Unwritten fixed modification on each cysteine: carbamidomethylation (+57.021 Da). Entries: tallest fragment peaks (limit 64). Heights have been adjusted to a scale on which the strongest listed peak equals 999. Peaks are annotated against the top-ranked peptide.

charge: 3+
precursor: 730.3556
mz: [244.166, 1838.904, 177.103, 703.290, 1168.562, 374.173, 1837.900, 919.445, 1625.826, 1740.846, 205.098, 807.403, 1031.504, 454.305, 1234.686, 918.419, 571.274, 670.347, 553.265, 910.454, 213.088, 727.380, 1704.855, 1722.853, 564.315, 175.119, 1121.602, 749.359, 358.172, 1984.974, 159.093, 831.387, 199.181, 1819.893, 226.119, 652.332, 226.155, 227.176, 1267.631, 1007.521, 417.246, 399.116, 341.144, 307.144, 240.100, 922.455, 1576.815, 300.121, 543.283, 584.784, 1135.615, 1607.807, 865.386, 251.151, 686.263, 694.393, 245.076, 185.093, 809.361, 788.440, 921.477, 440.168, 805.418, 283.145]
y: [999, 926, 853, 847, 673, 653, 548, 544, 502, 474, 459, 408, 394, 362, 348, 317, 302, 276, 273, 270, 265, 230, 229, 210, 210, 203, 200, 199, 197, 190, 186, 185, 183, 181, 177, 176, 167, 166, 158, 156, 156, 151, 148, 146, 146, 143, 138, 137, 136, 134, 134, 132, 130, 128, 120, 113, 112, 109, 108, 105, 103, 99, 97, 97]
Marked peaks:
y6 703.29
y7 +K 831.39
y8 +S 918.42
y9 +L 1031.50
y10 +H 1168.56
y10(2+) 584.78
y11 +V 1267.63
y15 1625.83
y16 +D 1740.85
y17 +P 1837.90
y17(2+) 919.45
y18 +F 1984.97
b2 +GF 205.10
y2-H2O 245.08
y6-NH3 686.26
y15-H2O 1607.81
y17-H2O 1819.89
y17-H2O(2+) 910.45
a2 177.10
internal PD-CO 185.09
internal PD 213.09
internal PQ 226.12
internal KP 226.16
internal HL 251.15
internal PDS 300.12
internal PDSGTL 571.27
y17 13C 1838.90
Rank 1: GFFPDSGTLVHLSKPQTNED
Confidence: 99%
Other candidates: none in contention
PTMs: none
Molecular formula: C97H145N25O33
Mass error: +0.6 ppm
Bonds covered: 10 of 19
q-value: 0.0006
Organism: Sordaria macrospora
Precursor neutral mass: 2188.045 Da
Termini: one end was not made by the enzyme

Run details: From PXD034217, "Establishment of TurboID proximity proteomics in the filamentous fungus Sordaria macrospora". The biological material was derived from Sordaria macrospora. Sample conditions: material: mycelium; medium: Sordaria Westergaard's medium with 50 nM biotin and 40 mg/L arginine; time: 4 days growth; treatment: biotin boost 10 µM, 30 min; extract: biotin affinity purification (Strep-Tactin). Protease used: trypsin. Tandem mass spectra were obtained on Q Exactive HF. Fragment m/z values are singly charged equivalents where a charge could be assigned, and as recorded otherwise.